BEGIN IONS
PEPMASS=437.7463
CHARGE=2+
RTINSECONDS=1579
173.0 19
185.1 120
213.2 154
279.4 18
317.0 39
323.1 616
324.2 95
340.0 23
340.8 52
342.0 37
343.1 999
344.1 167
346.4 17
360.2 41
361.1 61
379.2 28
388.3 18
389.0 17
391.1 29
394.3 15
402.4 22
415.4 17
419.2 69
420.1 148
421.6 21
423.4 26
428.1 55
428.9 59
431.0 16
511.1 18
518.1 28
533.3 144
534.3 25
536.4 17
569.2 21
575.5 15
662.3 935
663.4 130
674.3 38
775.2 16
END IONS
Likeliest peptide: VIEMNIR (95%)
PTMs: none
Monoisotopic mass: 873.4742 Da
Precursor error: +4.4 ppm
Explained intensity: 37%
Protein match: fructose-bisphosphatase (Tb09.211.0540, Q38EA4)
Protein positions: 40-46
Protein's organism: Trypanosoma brucei
Residues the ladder does not order: V1-I2, N5-R7
Explained peaks: 402.4 is y3; 533.3 is y4; 662.3 is y5; 213.2 is b2; 569.2 is b5-18; 185.1 is a2; 428.9 is p-18^2+; 534.3 is y4 M+1; 663.4 is y5 M+1

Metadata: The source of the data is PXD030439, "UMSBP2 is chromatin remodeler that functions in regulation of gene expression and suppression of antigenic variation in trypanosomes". In terms of species, the sample is from Trypanosoma brucei. The study examines whether the Trypanosoma brucei zinc-finger protein UMSBP2 acts as a chromatin remodeler. Proteins binding UMSBP2 were captured from cell lysate on an affinity column carrying UMSBP2, eluted with high salt, separated by SDS-PAGE, and gel bands were identified by LC-MS/MS. Experimental condition: material: cell lysate; treatment: affinity pull-down with TbUMSBP2 bait; extract: high-salt eluate, SDS-PAGE gel band, tryptic digest. Proteins were subjected to digestion with trypsin. Mass spectrometer: LTQ Orbitrap. Fragmentation method: CID. Fragment masses are of low resolution, good to about 0.5 m/z.